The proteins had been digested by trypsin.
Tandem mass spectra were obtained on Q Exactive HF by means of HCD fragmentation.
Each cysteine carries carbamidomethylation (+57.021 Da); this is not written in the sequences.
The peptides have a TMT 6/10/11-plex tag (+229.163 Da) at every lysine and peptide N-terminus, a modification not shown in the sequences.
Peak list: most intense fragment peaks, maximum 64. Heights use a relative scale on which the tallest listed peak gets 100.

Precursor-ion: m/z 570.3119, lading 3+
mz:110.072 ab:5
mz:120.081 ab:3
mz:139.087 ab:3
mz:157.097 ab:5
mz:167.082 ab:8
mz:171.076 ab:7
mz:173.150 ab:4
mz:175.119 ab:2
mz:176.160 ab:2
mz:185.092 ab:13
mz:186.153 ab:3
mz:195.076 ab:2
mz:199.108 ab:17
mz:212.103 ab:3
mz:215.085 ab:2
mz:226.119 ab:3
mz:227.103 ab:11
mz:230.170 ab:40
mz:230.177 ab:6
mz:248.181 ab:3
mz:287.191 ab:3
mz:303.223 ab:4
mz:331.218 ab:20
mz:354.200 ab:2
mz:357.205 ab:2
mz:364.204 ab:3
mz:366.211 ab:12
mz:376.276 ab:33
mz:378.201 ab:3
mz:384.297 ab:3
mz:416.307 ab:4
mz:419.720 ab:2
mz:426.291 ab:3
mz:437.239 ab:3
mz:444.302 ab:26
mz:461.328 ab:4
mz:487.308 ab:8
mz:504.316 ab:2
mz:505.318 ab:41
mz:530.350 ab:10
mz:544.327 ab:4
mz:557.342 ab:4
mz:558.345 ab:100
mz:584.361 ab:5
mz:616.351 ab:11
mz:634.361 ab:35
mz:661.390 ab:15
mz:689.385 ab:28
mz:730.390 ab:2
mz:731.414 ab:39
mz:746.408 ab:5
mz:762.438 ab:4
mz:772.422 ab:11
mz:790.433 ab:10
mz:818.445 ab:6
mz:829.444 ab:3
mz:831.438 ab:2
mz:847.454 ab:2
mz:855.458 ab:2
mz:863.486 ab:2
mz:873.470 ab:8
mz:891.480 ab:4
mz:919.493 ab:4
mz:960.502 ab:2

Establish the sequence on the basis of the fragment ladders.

The precursor appears at m/z 570.3119 with charge 3+; its neutral mass is 1707.914 Da.

y series, read from the C-terminus, beginning at water plus a proton (19.018):
y1 376.276: +357.258 = K(+229.16)
y2 505.318: +129.042 = E
y3 634.361: +129.043 = E
y4 731.414: +97.053 = P
y5 818.445: +87.031 = S
y6 919.493: +101.048 = T
From the final y ion to the whole peptide (MH+): 789.43 = a gap (residues unknown)

We read the b series from the N-terminus, starting from a proton (1.007):
b1 331.218: +330.211 = T with the terminal +229.16
b2 444.302: +113.084 = L/I
b3 558.345: +114.043 = N
b4 689.385: +131.040 = M
b5 790.433: +101.048 = T
b6 891.480: +101.047 = T

TLNMTTSPEEK, calculated mass 1707.912 Da, is the peptide that was matched. The steps do not tell L from I, so the letters chosen there are not shown by the ladders.

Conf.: high
What each peak is:
157.097,internal SP-CO
167.082,internal SP-H2O
185.092,internal SP
199.108,internal PE-CO
227.103,internal PE
230.170,intact tag
303.223,a(1)+
331.218,b(1)+
357.205,y(4)-H2O++
366.211,y(4)++
376.276,y(1)+
416.307,a(2)+
426.291,b(2)-H2O+
444.302,b(2)+
487.308,y(2)-H2O+
505.318,y(2)+
530.350,a(3)+
558.345,b(3)+
616.351,y(3)-H2O+
634.361,y(3)+
661.390,a(4)+
689.385,b(4)+
731.414,y(4)+
762.438,a(5)+
772.422,b(5)-H2O+
790.433,b(5)+
818.445,y(5)+
863.486,a(6)+
873.470,b(6)-H2O+
891.480,b(6)+
919.493,y(6)+
960.502,b(7)-H2O+